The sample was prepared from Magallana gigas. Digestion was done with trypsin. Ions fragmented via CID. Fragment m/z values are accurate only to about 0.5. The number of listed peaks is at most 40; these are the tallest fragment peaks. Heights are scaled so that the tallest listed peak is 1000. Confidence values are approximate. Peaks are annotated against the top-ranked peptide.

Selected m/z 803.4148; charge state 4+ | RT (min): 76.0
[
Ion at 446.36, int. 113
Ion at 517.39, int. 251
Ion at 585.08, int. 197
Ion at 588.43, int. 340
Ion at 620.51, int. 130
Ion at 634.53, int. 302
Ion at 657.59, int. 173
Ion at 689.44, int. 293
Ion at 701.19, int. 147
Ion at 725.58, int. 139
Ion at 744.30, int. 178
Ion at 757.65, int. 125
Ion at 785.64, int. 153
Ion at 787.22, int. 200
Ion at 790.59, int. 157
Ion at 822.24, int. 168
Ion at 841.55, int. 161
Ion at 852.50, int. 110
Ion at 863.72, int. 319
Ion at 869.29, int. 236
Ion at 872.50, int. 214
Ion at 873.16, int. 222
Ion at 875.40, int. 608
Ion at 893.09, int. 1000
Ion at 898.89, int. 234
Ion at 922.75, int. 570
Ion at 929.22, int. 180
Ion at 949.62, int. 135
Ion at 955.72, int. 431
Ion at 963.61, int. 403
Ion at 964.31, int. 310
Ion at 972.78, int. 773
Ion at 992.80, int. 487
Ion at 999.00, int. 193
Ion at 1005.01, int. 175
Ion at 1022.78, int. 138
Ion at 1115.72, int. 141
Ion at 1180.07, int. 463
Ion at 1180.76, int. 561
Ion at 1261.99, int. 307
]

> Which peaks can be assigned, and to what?
y4: 446.36
y5: 517.39
y6: 588.43
y7: 689.44
y8: 852.50
y12^2: 657.59
y13^2: 701.19
y14^2: 757.65
y15^2: 822.24
y16^2: 872.50
y17^2: 929.22
y18^2: 972.78
b10^2: 585.08
b11^2: 634.53
b17^2: 949.62
b20^2: 1115.72
b20^3: 744.30
b21^2: 1180.07
b21^3: 787.22
b22^2: 1261.99
b23^3: 875.40
b25^3: 922.75
b26^3: 955.72

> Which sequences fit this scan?
AQDFHIILDDVSITELSFGKEYTAAVEAK
Confidence: secure, 99%

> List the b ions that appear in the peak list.
b10, b11, b17, b20, b21, b22, b23, b25 and b26.

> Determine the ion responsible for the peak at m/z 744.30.
m/z 744.30 = b20^3; the first 20 residues (AQDFHIILDDVSITELSFGK), charge 3+.

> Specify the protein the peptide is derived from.
Prohibitin (A0A8W8K0N9), residues 169 to 197.